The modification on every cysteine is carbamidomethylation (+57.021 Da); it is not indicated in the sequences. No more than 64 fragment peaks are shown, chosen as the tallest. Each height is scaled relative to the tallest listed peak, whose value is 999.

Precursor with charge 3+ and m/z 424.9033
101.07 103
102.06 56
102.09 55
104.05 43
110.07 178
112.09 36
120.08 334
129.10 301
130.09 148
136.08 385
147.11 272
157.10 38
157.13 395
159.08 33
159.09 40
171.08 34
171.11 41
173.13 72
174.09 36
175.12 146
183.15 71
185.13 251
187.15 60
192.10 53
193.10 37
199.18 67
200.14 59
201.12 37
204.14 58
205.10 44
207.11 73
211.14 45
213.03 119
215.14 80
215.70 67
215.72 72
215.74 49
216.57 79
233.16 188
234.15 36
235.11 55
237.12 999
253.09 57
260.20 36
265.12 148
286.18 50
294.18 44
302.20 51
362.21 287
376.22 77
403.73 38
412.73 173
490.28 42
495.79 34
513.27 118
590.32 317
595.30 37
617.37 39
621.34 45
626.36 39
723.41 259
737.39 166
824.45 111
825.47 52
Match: TYAITPLHAASK
Reliability: 0.99
Mass error: +0.5 ppm; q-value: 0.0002; Neutral mass: 1271.688 Da; Order taken from the database: T1-Y2, A3-I4
Peaks accounted for: 110.07 is imm(H) | 129.10 is y1-H2O+ | 130.09 is y1-NH3+ | 136.08 is imm(Y) | 147.11 is y1+ | 157.13 is int. AI-CO | 159.08 is int. AS | 183.15 is int. PL-CO | 185.13 is int. AI | 187.15 is int. IT-CO | 207.11 is int. YA-CO | 211.14 is int. PL | 215.14 is int. IT | 234.15 is y2+ | 235.11 is int. YA | 237.12 is a2+ | 265.12 is b2+ | 286.18 is int. AIT | 362.21 is y7++ | 376.22 is y4+ | 403.73 is y8-H2O++ | 412.73 is y8++ | 490.28 is int. PLHAA | 495.79 is y10-H2O++ | 513.27 is y5+ | 626.36 is y6+ | 723.41 is y7+ | 824.45 is y8+

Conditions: Digested with trypsin. Fragmentation: HCD; instrument: Q Exactive HF-X.